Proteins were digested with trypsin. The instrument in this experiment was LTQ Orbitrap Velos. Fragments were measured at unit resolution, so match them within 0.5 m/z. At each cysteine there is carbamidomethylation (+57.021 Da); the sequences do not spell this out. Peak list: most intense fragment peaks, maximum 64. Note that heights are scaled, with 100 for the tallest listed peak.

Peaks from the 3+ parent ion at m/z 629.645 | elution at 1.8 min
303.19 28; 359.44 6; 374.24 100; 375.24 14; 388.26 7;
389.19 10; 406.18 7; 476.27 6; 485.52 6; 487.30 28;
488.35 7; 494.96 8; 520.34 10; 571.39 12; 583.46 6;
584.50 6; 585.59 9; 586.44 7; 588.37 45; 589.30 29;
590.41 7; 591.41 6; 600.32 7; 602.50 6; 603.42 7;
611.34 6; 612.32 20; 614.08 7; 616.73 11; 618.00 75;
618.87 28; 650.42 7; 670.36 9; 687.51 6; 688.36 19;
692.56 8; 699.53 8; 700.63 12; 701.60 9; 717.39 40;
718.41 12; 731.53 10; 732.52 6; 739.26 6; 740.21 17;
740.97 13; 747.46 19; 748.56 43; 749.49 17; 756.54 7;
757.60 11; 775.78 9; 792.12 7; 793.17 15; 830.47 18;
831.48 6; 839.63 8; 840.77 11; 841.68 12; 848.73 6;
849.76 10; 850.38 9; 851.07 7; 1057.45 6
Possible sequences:
* DNQELE[+14.0157]SLNIEVSVAGR	0.30
Assigned peaks: [(588.37, "y6"), (717.39, "y7"), (303.19, "y3"), (487.30, "b4"), (830.47, "y8"), (793.17, "b14^2"), (718.41, "y7 M+1"), (520.34, "b9-18^2 or y10-18^2"), (488.35, "b4 M+1"), (650.42, "b11^2"), (600.32, "b5"), (1057.45, "b9"), (831.48, "y8 M+1")]